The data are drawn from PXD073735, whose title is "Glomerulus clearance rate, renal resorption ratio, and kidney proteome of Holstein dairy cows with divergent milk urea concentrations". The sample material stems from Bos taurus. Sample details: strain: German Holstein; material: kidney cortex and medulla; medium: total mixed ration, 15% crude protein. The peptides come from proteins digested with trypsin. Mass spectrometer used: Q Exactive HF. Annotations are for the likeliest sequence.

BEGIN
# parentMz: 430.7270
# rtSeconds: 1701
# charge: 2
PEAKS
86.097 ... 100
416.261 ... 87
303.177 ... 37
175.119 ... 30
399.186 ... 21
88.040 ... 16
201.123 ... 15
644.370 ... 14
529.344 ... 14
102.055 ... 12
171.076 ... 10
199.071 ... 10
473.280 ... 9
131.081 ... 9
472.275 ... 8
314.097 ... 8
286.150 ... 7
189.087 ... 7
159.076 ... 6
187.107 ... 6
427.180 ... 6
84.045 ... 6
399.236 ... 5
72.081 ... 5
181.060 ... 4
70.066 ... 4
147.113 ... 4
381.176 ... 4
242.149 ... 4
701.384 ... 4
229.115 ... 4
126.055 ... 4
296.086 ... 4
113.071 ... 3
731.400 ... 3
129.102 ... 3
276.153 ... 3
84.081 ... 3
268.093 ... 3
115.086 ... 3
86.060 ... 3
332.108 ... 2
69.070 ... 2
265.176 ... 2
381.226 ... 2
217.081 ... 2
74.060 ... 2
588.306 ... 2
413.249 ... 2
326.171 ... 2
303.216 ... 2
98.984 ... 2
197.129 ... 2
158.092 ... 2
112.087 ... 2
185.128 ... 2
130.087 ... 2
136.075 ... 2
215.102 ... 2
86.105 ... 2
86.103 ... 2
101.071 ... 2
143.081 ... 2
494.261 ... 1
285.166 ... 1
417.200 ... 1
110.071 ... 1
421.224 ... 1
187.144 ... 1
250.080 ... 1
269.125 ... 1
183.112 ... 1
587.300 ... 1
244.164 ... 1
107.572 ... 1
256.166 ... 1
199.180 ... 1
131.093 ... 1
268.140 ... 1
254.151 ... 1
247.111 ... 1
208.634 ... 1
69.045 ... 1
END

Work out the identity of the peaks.
m/z 175.119: y1
m/z 303.177: y2
m/z 416.261: y3
m/z 529.344: y4
m/z 265.176: y4^2+
m/z 644.370: y5
m/z 731.400: y6
m/z 217.081: b2
m/z 332.108: b3
m/z 158.092: y1-NH3
m/z 285.166: y2-H2O
m/z 286.150: y2-NH3
m/z 399.236: y3-NH3
m/z 199.071: b2-H2O
m/z 314.097: b3-H2O
m/z 427.180: b4-H2O
m/z 102.055: a1
m/z 189.087: a2
m/z 242.149: int(LQ)
m/z 84.045: immonium E-H2O
m/z 86.097: immonium L/I
m/z 88.040: immonium D
m/z 101.071: immonium Q
m/z 112.087: immonium R-NH3

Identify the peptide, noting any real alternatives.
1. ESDILQR, probability 99%

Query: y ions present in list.
y1, y2, y3, y4, y5 and y6.

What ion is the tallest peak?
Peak at m/z 86.097, assigned immonium L/I: the immonium ion of leucine or isoleucine.

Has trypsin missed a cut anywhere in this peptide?
No.